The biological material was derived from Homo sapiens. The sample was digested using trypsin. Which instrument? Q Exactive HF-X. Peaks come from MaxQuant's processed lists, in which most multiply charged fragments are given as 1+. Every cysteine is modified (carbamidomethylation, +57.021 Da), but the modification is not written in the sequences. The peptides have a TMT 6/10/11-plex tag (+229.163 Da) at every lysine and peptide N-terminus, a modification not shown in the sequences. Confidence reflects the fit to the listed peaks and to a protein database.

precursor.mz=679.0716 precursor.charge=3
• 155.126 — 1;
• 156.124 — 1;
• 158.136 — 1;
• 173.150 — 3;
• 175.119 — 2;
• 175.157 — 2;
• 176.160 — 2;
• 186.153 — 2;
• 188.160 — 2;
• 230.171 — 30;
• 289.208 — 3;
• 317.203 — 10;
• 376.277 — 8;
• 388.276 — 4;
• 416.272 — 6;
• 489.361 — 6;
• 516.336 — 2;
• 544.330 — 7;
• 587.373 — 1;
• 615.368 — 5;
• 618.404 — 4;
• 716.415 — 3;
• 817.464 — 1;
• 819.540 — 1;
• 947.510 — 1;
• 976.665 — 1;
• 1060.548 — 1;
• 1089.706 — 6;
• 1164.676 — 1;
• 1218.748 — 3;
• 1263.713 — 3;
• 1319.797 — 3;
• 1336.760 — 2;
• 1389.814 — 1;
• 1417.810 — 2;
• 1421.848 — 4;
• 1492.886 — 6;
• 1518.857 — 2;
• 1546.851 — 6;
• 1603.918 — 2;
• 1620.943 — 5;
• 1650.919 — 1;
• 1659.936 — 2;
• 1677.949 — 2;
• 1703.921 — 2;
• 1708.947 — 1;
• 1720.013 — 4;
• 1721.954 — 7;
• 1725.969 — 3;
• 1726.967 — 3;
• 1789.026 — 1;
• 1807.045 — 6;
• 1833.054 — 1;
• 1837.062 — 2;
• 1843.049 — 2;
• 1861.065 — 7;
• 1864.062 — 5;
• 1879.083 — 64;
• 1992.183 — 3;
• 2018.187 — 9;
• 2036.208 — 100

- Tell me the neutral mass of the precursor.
  The expression (m/z − 1.00728) × 3 evaluates to 2034.193 Da.

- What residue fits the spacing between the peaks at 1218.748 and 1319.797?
  The spacing comes out at 101.049. That corresponds to threonine (T), residue mass 101.048.

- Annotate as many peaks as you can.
  y1 at 376.277 | y2 at 489.361 | y3 at 618.404 | y5 at 1089.706 | y6 at 1218.748 | y7 at 1319.797 | b1 at 317.203 | b2 at 416.272 | b3 at 544.330 | b4 at 615.368 | b5 at 716.415 | b6 at 817.464 | b8 at 1060.548 | b9 at 1417.810 | b10 at 1546.851 | b11 at 1659.936 | a1 at 289.208 | a2 at 388.276 | a3 at 516.336 | a4 at 587.373 | a9 at 1389.814 | a10 at 1518.857 | intact tag at 230.171

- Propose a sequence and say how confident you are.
  SVQATTENKELK
Certainty: confident

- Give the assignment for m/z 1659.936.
  The peak at m/z 1659.936 belongs to b11, i.e. the first 11 residues (SVQATTENKEL), charge 1+.

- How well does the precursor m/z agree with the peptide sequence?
  Theoretical m/z = 679.0716, thus error = 0.0 ppm.

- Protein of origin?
  Delta(3,5)-Delta(2,4)-dienoyl-CoA isomerase, mitochondrial (ECH1, Q13011), residues 310 to 321.